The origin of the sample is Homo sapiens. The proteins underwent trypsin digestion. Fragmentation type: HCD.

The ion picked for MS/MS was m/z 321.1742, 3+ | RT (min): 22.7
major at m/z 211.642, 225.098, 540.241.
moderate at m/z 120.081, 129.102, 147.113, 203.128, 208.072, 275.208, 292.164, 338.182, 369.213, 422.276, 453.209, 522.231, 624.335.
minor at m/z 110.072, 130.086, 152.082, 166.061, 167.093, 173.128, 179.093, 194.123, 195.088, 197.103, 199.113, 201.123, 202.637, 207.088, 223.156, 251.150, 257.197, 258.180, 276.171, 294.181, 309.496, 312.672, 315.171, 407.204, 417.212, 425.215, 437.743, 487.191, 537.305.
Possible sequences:
  SHLSDFKK, probability 0.99
Modifications: none; Formula: C43H68N12O13; Matched intensity: 92%; Source protein: Rabenosyn-5 (RBSN, Q9H1K0); Location: 101-108; Species: Homo sapiens; Measured neutral mass: 960.501 Da; Order taken from the database: none
Peak labels: imm(H) 110.072; imm(F) 120.081; y1-H2O 129.102; y1-NH3 130.086; y1 147.113; int(LS-CO) 173.128; a2 197.103; int(LS) 201.123; y3-NH3^2 203.128; b2-H2O 207.088; y3^2 211.642; int(HL-CO) 223.156; b2 225.098; int(HL) 251.150; y2-H2O 257.197; y2-NH3 258.180; y2 275.208; int(FK) 276.171; y7^3 292.164; y5^2 312.672; precursor-H2O^3 315.171; b3 338.182; y6^2 369.213; b4-H2O 407.204; y3 422.276; b4 425.215; y7^2 437.743; int(HLSD) 453.209; b5-H2O 522.231; y4 537.305; b5 540.241; y5 624.335